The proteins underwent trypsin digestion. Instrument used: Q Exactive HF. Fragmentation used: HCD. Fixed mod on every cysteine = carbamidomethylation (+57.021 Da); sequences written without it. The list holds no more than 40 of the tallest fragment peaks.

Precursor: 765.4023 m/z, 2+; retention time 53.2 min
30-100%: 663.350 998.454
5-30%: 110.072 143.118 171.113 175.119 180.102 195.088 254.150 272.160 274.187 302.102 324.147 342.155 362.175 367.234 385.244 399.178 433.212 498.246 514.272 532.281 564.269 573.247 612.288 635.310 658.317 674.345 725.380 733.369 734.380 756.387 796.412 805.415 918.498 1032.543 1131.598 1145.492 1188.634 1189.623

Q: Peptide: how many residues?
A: 15 residues.

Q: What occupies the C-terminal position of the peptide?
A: Arginine, R.

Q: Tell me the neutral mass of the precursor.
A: 1528.790 Da, found by subtracting 1.00728 from the m/z and multiplying the difference by 2.

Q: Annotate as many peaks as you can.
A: y1 (175.119), y5 (564.269), y6 (635.310), y7 (734.380), y8 (805.415), y9 (918.498), y10 (1032.543), y12 (1188.634), y13^2 (663.350), b3 (342.155), b4 (399.178), b5 (498.246), b6 (612.288), b7 (725.380), b8 (796.412), b3-18 (324.147), precursor-18^2 (756.387), AV-28 internal (143.118), AV internal (171.113), GH internal (195.088), VAT-18 internal (254.150), VAT internal (272.160), Imm-H (110.072)

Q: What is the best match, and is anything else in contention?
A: FGHGVNLAVATSNSR
Match confidence: 0.90